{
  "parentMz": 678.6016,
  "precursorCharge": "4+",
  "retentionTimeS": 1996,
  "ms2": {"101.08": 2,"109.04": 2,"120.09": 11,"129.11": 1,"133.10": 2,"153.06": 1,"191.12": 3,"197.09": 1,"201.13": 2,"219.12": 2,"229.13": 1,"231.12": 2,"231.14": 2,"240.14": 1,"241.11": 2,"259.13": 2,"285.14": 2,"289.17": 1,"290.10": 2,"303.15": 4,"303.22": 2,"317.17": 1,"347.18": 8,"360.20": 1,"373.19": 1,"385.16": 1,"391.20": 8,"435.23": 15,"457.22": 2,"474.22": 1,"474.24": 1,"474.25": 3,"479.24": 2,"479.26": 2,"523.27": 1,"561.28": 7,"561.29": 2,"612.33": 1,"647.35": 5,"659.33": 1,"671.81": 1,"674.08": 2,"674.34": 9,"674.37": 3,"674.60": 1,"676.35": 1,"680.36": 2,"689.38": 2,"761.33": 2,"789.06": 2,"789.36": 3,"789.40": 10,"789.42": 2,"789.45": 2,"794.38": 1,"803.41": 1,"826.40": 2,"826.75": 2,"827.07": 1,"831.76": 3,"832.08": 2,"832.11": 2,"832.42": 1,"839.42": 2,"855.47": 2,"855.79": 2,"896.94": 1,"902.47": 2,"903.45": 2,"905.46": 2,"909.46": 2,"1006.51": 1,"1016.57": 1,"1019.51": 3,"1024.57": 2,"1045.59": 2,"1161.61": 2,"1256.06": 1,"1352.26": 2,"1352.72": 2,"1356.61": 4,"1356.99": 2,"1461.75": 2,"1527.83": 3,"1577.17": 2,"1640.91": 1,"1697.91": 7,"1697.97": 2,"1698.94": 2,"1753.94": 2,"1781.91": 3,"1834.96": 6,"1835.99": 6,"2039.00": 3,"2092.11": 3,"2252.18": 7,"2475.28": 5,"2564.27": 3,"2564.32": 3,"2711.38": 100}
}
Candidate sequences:
1) FAQLC(cam)EKHGILRENIIDLSNANR (confidence 0.99)
Chemical formula: C116H191N37O36S
Monoisotopic mass: 2710.3973 Da
Mass error: -7.4 ppm
Bonds covered: 15 of 22
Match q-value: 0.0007
Peaks accounted for: 219.12: b2; 347.18: b3; 360.20: y3; 457.22: y4-NH3; 474.24: y4; 561.28: y5; 612.33: y16(3+); 674.34: p-NH3(4+); 674.37: y6; 674.60: p-NH3(4+) 13C; 789.40: y7; 831.76: y21(3+); 902.47: y8; 905.46: b15(2+); 1019.51: b17(2+); 1527.83: y13; 1640.91: y14; 1697.91: y15; 1834.96: y16; 2092.11: y18; 2252.18: y19; 2475.28: y21-H2O; 2564.32: y22

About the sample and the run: The sample was prepared from Mus musculus. The study identifies urinary proteins that rise when proximal tubular endocytic uptake via megalin is lost. Urine from conditional megalin knockout mice was compared with control mice, and urine from cilastatin-treated C57BL/6J mice with vehicle-treated mice, with four mice per group and two injections per sample. Recorded for this sample: material: urine. Proteins were cut into peptides with trypsin. Instrument of acquisition: TripleTOF 5600.